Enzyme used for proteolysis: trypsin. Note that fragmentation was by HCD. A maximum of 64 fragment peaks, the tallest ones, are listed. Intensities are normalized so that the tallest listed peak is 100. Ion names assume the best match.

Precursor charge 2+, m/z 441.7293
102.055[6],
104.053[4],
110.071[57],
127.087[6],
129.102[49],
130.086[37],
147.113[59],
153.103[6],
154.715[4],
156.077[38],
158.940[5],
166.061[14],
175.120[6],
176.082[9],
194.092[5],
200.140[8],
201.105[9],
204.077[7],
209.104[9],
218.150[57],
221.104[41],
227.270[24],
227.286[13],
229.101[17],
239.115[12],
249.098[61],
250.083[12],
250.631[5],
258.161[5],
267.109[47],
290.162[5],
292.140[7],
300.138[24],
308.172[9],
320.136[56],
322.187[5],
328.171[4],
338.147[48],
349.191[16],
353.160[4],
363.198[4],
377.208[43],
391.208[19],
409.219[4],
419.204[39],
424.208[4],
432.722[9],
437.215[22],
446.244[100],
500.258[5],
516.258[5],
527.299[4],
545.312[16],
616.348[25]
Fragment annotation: 147.113: y1 +K | 218.150: y2 +A | 349.191: y3 +M | 446.244: y4 +P | 545.312: y5 +V | 616.348: y6 +A | 377.208: y7²⁺ +H | 267.109: b2 +EH | 338.147: b3 +A | 437.215: b4 +V | 129.102: y1-H2O | 130.086: y1-NH3 | 200.140: y2-H2O | 249.098: b2-H2O | 320.136: b3-H2O | 419.204: b4-H2O | 516.258: b5-H2O | 102.055: a1 | 239.115: a2 | 409.219: a4 | 432.722: precursor-H2O²⁺ | 201.105: int. PM-CO | 209.104: int. HA | 229.101: int. PM | 300.138: int. PMA | 308.172: int. HAV | 328.171: int. VPM | 104.053: Imm-M | 110.071: Imm-H
Putative peptide: EHAVPMAK
Confidence: 99%
Also possible: none in contention
Modifications: none
Chemical formula: C38H63N11O11S
Matched intensity: 77%
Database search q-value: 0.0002
Peptide ends: one end was not made by the enzyme